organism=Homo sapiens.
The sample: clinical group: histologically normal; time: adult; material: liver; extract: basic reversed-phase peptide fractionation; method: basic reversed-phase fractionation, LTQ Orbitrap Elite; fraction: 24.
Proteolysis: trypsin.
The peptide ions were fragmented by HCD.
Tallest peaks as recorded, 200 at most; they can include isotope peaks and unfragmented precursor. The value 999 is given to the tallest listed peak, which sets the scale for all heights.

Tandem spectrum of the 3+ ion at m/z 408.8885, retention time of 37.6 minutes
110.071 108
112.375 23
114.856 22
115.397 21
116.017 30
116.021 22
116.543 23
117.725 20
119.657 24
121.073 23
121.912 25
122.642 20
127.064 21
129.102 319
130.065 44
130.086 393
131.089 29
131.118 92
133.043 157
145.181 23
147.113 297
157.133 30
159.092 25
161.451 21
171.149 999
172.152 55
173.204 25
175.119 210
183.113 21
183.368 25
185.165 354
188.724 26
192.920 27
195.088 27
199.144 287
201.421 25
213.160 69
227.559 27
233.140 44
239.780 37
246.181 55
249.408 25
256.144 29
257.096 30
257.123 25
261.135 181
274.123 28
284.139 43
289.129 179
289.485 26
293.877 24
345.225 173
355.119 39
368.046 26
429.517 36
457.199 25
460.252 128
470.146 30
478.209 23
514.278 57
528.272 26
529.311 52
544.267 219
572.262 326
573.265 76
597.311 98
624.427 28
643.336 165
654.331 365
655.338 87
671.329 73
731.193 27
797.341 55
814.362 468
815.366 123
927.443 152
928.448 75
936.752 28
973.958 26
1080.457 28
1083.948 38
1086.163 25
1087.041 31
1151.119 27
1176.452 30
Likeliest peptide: VVVLC[+57.0215]GHDAVR (confident, 99%)
Modifications: carbamidomethylation on C5
Residues the ladder does not order: A9-V10
Identified fragments:
- y1, 175.119
- y3, 345.225
- y4, 460.252
- y5, 597.311
- y6, 654.331
- y7, 814.362
- y8, 927.443
- b2, 199.144
- y7-NH3, 797.341
- a2, 171.149
- internal VL-CO, 185.165
- internal GH, 195.088
- internal VL, 213.160
- internal LC[+57.0215], 274.123
- internal C[+57.0215]GH, 355.119
- internal C[+57.0215]GHD, 470.146
- imm H, 110.071
- imm C(cam), 133.043
- a2 iso1, 172.152
- y6 iso1, 655.338
- y7 iso1, 815.366
- y8 iso1, 928.448